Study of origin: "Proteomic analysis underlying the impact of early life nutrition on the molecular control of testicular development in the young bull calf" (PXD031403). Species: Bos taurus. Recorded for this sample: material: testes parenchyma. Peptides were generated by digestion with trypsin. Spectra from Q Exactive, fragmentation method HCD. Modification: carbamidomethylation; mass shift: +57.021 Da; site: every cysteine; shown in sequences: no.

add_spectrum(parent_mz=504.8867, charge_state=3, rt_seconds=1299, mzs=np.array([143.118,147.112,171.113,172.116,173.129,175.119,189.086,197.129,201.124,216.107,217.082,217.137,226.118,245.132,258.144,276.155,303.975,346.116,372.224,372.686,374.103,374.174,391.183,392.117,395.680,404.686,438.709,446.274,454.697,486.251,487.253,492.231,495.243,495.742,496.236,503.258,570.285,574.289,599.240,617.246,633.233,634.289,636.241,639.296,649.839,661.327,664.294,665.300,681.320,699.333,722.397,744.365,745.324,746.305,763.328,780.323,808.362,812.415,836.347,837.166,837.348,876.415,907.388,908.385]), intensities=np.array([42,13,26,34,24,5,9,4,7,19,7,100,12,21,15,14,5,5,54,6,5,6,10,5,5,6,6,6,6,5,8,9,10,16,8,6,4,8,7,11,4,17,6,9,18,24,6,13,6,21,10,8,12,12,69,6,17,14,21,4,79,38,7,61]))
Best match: ERTDDEQFTDEK
Certainty: 0.90
Modified residues: none
Error: +0.4 ppm
Intensity explained: 10%
Cleavages seen: 7 of 11
Protein: Calcium binding protein 39 like (CAB39L, F1MMV6)
Location: 341-352
Species: Bos taurus
Observed mass: 1511.638 Da
Annotated peaks: 147.112 -> y1 | 258.144 -> y2-18 | 276.155 -> y2 | 391.183 -> y3 | 492.231 -> y4 | 599.240 -> b5-18 | 617.246 -> b5 | 639.296 -> y5 | 746.305 -> b6